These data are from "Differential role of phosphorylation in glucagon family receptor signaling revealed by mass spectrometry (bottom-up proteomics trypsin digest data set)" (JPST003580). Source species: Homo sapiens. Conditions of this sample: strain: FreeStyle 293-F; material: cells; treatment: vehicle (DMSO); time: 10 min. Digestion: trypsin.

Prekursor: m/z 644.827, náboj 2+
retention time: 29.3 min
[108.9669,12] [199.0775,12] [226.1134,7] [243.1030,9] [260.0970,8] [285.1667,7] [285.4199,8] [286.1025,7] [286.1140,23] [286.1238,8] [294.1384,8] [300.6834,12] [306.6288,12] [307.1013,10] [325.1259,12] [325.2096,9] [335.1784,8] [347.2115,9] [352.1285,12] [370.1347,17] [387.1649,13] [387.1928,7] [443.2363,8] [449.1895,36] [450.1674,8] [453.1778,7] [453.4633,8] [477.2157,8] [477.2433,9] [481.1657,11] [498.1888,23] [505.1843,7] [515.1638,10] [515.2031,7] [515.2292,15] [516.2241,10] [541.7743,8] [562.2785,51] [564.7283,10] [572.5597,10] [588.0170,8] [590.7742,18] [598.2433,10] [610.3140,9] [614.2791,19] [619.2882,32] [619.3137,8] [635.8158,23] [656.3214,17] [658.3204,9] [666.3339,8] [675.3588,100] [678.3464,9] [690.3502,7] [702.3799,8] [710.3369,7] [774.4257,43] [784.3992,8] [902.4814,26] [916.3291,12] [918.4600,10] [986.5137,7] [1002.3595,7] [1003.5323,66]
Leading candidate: [Carbamidomethyl]-NNTQVLINC[Carbamidomethyl]R
Probability correct: 75%
Next best: something else, 25%
Annotated peaks:
[108.9669,12][n/a] [199.0775,12][n/a] [226.1134,7][n/a] [243.1030,9][n/a] [260.0970,8][n/a] [285.1667,7][n/a] [285.4199,8][n/a] [286.1025,7][n/a] [286.1140,23][b2] [286.1238,8][n/a] [294.1384,8][n/a] [300.6834,12][n/a] [306.6288,12][n/a] [307.1013,10][n/a] [325.1259,12][n/a] [325.2096,9][n/a] [335.1784,8][n/a] [347.2115,9][n/a] [352.1285,12][n/a] [370.1347,17][b3-NH3] [387.1649,13][b3] [387.1928,7][n/a] [443.2363,8][y7-NH3²⁺] [449.1895,36][y3] [450.1674,8][n/a] [453.1778,7][n/a] [453.4633,8][n/a] [477.2157,8][n/a] [477.2433,9][n/a] [481.1657,11][n/a] [498.1888,23][b4-NH3] [505.1843,7][n/a] [515.1638,10][n/a] [515.2031,7][n/a] [515.2292,15][b4] [516.2241,10][n/a] [541.7743,8][n/a] [562.2785,51][y4] [564.7283,10][n/a] [572.5597,10][n/a] [588.0170,8][n/a] [590.7742,18][n/a] [598.2433,10][n/a] [610.3140,9][n/a] [614.2791,19][b5] [619.2882,32][n/a] [619.3137,8][n/a] [635.8158,23][precursor-H2O²⁺] [656.3214,17][n/a] [658.3204,9][n/a] [666.3339,8][n/a] [675.3588,100][y5] [678.3464,9][n/a] [690.3502,7][n/a] [702.3799,8][n/a] [710.3369,7][b6-NH3] [774.4257,43][y6] [784.3992,8][n/a] [902.4814,26][y7] [916.3291,12][n/a] [918.4600,10][n/a] [986.5137,7][y8-NH3] [1002.3595,7][n/a] [1003.5323,66][y8]